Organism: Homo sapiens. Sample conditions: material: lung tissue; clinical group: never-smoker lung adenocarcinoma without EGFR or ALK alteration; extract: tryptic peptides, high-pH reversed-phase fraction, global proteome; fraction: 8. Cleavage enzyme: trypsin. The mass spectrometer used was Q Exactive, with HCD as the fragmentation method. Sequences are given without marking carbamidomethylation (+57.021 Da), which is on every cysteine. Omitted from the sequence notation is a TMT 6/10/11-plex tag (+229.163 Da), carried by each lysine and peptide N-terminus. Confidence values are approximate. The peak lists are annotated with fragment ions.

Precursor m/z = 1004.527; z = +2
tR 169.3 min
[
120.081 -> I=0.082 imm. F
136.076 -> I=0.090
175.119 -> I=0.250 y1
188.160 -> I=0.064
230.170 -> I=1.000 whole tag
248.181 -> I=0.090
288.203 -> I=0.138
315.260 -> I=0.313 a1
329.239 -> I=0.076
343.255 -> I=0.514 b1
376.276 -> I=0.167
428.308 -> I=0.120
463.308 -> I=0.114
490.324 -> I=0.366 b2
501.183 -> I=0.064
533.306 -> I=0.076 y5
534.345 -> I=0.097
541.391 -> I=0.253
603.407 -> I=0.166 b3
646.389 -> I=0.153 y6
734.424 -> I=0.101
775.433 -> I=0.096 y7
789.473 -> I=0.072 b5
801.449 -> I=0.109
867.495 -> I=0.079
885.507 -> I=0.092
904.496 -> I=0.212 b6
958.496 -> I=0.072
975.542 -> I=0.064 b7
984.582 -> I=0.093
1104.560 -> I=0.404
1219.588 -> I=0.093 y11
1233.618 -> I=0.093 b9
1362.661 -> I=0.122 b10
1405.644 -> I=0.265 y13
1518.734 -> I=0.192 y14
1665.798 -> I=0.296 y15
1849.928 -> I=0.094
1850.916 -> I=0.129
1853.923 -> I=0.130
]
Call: IFLGEDAEEEIGTLSR
Certainty: 99%
Modifications: only the fixed ones; Backbone bonds with an ion: 10 of 15; Neutral mass: 2007.039 Da